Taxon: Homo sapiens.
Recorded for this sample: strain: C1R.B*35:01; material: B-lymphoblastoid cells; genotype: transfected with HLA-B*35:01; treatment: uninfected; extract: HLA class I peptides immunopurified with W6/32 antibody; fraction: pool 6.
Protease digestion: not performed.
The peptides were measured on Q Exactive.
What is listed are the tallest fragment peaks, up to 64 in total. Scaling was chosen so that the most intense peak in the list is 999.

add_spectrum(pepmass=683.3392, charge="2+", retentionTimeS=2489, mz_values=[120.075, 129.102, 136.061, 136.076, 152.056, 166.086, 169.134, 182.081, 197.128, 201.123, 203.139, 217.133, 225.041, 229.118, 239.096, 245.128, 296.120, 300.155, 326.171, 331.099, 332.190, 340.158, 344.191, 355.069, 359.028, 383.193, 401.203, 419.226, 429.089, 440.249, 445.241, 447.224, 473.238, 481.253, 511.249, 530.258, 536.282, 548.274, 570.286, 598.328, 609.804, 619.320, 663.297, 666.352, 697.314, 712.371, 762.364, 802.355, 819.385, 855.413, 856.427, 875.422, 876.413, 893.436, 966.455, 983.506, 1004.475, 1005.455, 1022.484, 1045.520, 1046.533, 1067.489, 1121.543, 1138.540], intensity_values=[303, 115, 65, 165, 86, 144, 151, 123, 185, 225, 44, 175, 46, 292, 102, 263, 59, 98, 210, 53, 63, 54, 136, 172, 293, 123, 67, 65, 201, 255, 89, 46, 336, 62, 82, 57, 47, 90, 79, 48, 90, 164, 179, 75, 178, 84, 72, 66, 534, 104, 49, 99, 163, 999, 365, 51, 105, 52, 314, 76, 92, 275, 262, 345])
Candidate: FPVEPVGEKSNY (almost certain, 99%)
Formula: C63H92N14O20
Precursor error: +1.9 ppm
Bonds covered: 10 of 11
Protein match: Rho-associated protein kinase 2 (ROCK2, O75116)
Organism: Homo sapiens
Precursor neutral mass: 1364.664 Da
Annotated peaks: 893.436 y8+ | 473.238 b4+ | 1022.484 y9+ | 245.128 b2+ | 1121.543 y10+ | 326.171 PVE internal | 697.314 y6+ | 217.133 a2+ | 136.076 immonium Y | 876.413 y8-NH3+ | 344.191 b3+ | 383.193 EPVG internal | 182.081 y1+ | 1004.475 y9-H2O+ | 855.413 b8+ | 875.422 y8-H2O+ | 609.804 y11++ | 445.241 a4+ | 511.249 y4+ | 570.286 b5+ | 296.120 y2+ | 340.158 y6-H2O++ | 1005.455 y9-NH3+ | 983.506 b9+ | 447.224 y8++